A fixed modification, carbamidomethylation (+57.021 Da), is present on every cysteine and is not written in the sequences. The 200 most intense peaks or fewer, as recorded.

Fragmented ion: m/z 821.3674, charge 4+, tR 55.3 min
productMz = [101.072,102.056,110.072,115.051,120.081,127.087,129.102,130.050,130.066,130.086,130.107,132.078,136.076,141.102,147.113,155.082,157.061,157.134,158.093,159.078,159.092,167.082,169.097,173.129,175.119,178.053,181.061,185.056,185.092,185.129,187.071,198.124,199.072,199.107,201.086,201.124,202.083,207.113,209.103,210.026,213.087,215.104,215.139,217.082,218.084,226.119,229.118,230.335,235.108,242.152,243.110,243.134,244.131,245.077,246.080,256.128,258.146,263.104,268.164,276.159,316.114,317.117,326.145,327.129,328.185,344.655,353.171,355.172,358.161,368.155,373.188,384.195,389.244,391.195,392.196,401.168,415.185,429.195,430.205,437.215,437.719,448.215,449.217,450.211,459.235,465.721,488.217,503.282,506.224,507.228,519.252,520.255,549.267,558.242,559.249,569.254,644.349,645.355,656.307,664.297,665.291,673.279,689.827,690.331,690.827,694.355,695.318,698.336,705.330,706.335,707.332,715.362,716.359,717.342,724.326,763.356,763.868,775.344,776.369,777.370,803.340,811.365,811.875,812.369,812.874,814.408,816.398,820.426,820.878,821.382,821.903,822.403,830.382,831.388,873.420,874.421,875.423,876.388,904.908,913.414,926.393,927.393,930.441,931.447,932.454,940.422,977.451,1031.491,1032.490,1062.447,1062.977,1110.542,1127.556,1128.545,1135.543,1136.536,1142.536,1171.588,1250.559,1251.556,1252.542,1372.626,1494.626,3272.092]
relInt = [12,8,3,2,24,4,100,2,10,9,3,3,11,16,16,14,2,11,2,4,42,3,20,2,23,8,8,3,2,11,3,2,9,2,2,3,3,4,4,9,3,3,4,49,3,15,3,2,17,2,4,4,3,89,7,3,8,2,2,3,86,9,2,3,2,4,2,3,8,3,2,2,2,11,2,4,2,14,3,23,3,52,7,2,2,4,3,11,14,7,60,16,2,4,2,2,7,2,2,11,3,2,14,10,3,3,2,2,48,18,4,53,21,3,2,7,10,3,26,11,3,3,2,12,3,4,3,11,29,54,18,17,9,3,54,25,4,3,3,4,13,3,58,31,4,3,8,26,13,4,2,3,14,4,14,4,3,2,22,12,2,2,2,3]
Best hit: DEALEDEDNKKDDGISFSNQTGPAWAGSER as its M+1 isotope (75%) / DEALEDEDN(+0.98)KKDDGISFSNQTGPAWAGSER (5%) / DEALEDEDNKKDDGISFSN(+0.98)QTGPAWAGSER (5%)
Protein's organism: Homo sapiens
Precursor neutral mass: 3281.440 Da (M+1 peak)
Fragment annotation, taking the likeliest candidate:
101.072 → imm. Q
102.056 → imm. E
120.081 → imm. F
127.087 → GP-CO internal
141.102 → PA-CO internal
155.082 → GP internal
157.134 → AL-CO internal
158.093 → y1-NH3
159.078 → TG internal
159.092 → imm. W
169.097 → PA internal
173.129 → IS-CO internal
175.119 → y1
185.129 → AL internal
201.086 → EA internal
201.124 → IS internal
202.083 → SN internal
207.113 → SF-CO internal
215.139 → LE-CO internal
217.082 → a2
218.084 → a2 13C
226.119 → GPA internal
235.108 → SF internal
243.110 → NQ internal
243.134 → LE internal
244.131 → KD internal
245.077 → b2
246.080 → b2 13C
256.128 → TGP internal
258.146 → GIS internal
316.114 → b3
317.117 → b3 13C
344.655 → y6-NH3^2+
353.171 → y6^2+
358.161 → LED internal
391.195 → y3
392.196 → y3 13C
401.168 → DDGI internal
429.195 → b4
430.205 → y4-H2O
437.215 → y8^2+
437.719 → y8^2+ 13C
448.215 → y4
449.217 → y4 13C
465.721 → y9^2+
519.252 → y5
520.255 → y5 13C
558.242 → b5
559.249 → b5 13C
705.330 → y6
706.335 → y6 13C
707.332 → y6 13C2
776.369 → y7
777.370 → y7 13C
873.420 → y8
874.421 → y8 13C
875.423 → y8 13C2
913.414 → y9-NH3
930.441 → y9
931.447 → y9 13C
932.454 → y9 13C2
1031.491 → y10
1032.490 → y10 13C

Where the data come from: Sample species: Homo sapiens. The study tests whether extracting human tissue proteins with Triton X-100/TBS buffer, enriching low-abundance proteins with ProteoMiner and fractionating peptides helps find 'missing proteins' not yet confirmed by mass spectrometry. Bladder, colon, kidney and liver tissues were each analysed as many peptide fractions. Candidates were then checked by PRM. Experimental condition: material: colon tissue; method: LC-MS/MS, Q Exactive HF. Protein cleavage by trypsin. The method of fragmentation was HCD.